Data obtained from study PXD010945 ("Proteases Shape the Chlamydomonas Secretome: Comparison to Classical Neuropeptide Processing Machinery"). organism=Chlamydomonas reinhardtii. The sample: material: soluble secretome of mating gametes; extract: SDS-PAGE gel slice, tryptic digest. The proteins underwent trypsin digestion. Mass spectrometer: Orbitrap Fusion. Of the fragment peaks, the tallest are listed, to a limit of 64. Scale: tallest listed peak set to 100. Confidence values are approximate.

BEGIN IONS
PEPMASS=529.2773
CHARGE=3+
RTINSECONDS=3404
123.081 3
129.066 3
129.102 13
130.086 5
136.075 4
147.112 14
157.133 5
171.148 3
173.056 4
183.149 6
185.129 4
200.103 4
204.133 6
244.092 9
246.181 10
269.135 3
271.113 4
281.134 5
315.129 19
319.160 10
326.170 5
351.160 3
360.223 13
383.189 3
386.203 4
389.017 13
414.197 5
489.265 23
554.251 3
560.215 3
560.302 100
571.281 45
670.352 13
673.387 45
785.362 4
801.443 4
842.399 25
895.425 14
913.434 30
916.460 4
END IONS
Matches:
#1 KAQAGDVDGAIAENVK - 99%
Elemental formula: C66H112N20O25; Calculated mass: 1584.8107 Da; Error: -0.4 ppm; Share of listed intensity explained: 83%; Bonds covered: 10 of 15; Observed mass: 1584.810 Da
Identified fragments:
129.066 internal AG
129.102 y1-H2O
130.086 y1-NH3
147.112 y1
157.133 internal AI-CO
173.056 internal GD
185.129 internal AI
200.103 internal AQ
244.092 internal EN
246.181 y2
315.129 internal AEN
360.223 y3
414.197 internal AENV
489.265 y4
554.251 b6-NH3
560.302 y5
571.281 b6
670.352 b7
673.387 y6
801.443 y8
842.399 b9
895.425 b10-H2O
913.434 b10